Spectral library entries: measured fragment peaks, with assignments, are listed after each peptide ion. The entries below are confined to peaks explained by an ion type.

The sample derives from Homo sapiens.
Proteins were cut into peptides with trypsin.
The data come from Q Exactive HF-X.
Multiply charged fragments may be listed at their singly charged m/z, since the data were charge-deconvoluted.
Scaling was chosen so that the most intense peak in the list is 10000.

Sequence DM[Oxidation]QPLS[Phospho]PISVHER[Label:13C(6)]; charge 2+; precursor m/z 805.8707
1122.639 10000 y10-H3PO4
843.482 4983 y7
912.501 3608 y8-H3PO4
1220.614 3538 y10
263.070 2489 b2
633.343 2354 y5
391.129 1631 b3
447.242 1510 y3
327.130 893 b3-CH4SO
1025.586 883 y9-H3PO4
546.310 626 y4
378.143 410 int(PLS[Phospho])
310.183 408 y2
513.297 309 y9-H3PO4^2
665.838 303 y11-H2O^2
666.326 295 y11-NH3^2
880.422 294 b8-H3PO4
373.117 260 b3-H2O
746.427 238 y6
992.458 231 y8-H2O
826.457 196 y7-NH3
663.352 195 int(PISVHE)
825.471 190 y7-H2O
276.100 186 int(M[Oxidation]Q)
739.358 181 y12-H2O^2
Est. probability: 99%

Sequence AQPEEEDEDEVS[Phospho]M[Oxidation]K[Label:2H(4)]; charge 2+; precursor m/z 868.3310
1438.584 10000 y12-H3PO4
1212.489 1213 y10-H3PO4
200.103 1124 b2
356.146 651 int(PEE)
1472.560 602 y12-CH4SO
1341.531 530 y11-H3PO4
768.786 500 y12^2
600.218 468 int(PEEED)
954.410 406 y8-H3PO4
1083.461 382 y9-H3PO4
466.264 373 y4-H3PO4
485.190 294 int(PEEE)
839.375 285 y7-H3PO4
367.191 266 y3-H3PO4
1536.563 264 y12
465.172 227 y3
729.253 196 int(PEEEDE)
595.304 195 y5-H3PO4
Est. probability: 99%

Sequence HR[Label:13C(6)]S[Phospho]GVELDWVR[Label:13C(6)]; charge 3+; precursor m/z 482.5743
595.281 10000 a5
581.315 6135 y4
466.288 5759 y3
752.319 5477 b6
694.398 4325 y5
823.441 3154 y6
654.342 2903 b6-H3PO4
623.275 1944 b5
805.431 1747 y6-H2O
1445.707 1658 precursor
980.428 1019 b8
280.208 977 y2
724.325 812 a6
450.254 809 precursor-H3PO4^3+i
449.916 790 precursor-H3PO4^3
213.619 754 b4-H3PO4^2
262.607 712 b4^2
234.097 676 b3^2
525.302 613 b5-H3PO4
300.187 554 b2
283.161 463 b2-NH3
263.181 448 y2-NH3
882.452 358 b8-H3PO4
Est. probability: 99%

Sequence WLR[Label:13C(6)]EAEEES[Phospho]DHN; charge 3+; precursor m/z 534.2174
1316.581 10000 y11-H3PO4
645.347 4939 b5-NH3
774.391 4360 b6-NH3
791.414 4236 b6
1203.505 3782 y10-H3PO4
270.120 3506 y2
454.169 2603 y4-H3PO4
583.209 2480 y5-H3PO4
287.658 2394 b4-NH3^2
662.372 1934 b5
574.304 1899 b4-NH3
272.177 1466 a2
920.459 1298 b7
253.093 1138 y2-NH3
Est. probability: 99%

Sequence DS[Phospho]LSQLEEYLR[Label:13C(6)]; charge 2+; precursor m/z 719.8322
1043.547 10000 y8
828.456 5859 y6
715.372 5122 y5
956.514 3643 y7
298.140 3049 b3-H3PO4
586.330 2235 y4
457.287 1302 y3
939.489 1097 y7-NH3
385.171 1009 b4-H3PO4
938.505 840 y7-H2O
1026.525 831 y8-NH3
626.314 657 b6-H3PO4
294.223 608 y2
513.227 503 b5-H3PO4
1025.534 464 y8-H2O
1156.634 442 y9
216.098 417 int(SQ)
697.362 333 y5-H2O
283.032 265 b2
568.315 146 y4-H2O
242.150 144 int(QL)
329.182 134 int(LSQ)
277.197 122 y2-NH3
755.354 119 b7-H3PO4
440.261 113 y3-NH3
613.330 107 y10-H3PO4^2
465.141 107 b4-H2O
810.446 105 y6-H2O
Est. probability: 99%